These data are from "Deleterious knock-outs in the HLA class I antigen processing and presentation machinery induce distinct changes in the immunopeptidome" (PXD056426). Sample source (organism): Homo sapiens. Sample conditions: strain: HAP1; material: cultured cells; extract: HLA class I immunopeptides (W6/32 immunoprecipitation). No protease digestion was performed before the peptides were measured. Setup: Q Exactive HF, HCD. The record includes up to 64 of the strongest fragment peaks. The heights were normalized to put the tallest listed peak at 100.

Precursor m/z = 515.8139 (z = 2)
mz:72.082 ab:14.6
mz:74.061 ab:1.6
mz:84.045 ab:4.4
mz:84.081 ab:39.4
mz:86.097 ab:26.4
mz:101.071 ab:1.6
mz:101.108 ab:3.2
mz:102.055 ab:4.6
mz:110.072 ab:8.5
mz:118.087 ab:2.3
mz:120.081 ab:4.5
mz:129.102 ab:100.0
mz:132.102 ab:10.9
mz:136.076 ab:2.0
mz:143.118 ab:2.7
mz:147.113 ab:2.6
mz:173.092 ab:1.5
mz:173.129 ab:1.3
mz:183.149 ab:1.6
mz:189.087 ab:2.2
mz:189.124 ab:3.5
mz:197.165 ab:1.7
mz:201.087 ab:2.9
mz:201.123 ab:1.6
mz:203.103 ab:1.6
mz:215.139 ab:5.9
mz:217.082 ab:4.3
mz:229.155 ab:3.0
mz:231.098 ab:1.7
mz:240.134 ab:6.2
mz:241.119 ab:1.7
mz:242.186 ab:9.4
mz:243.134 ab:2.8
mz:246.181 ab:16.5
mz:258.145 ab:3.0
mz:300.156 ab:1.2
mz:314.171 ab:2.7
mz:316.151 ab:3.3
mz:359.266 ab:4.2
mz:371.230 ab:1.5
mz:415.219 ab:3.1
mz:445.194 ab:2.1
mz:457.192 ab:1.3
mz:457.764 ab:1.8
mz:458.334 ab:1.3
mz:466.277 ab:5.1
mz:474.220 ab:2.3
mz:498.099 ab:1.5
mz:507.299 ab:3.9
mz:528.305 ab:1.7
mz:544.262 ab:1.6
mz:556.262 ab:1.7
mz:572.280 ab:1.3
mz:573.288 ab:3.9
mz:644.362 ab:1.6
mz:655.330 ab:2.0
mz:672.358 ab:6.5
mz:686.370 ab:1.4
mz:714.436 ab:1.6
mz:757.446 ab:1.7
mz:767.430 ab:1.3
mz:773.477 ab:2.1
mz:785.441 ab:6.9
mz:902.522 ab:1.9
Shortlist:
#1 KETDVVLKV	0.99
Theoretical neutral mass: 1029.6070 Da | Precursor error: +6.0 ppm | Bonds covered: 7 of 8 | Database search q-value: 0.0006 | Organism: Homo sapiens | Measured neutral mass: 1029.613 Da | Order taken from the database: T3-D4
Labelled peaks: {"immonium V": 72.082, "immonium T": 74.061, "immonium E-H2O": 84.045, "immonium K-NH3": 84.081, "immonium L/I": 86.097, "a1": 101.108, "immonium E": 102.055, "y1": 118.087, "y2-NH3": 229.155, "b2-H2O": 240.134, "b2-NH3": 241.119, "y2": 246.181, "b2": 258.145, "int(DVV)": 314.171, "int(TDV)": 316.151, "y3": 359.266, "int(TDVV)": 415.219, "int(ETDV)": 445.194, "b4-NH3": 457.192, "y4": 458.334, "b4": 474.220, "prec-NH3++": 507.299, "b5-NH3": 556.262, "b5": 573.288, "a6": 644.362, "b6-NH3": 655.330, "b6": 672.358, "a7": 757.446, "b7-H2O": 767.430, "y7": 773.477, "b7": 785.441, "y8": 902.522}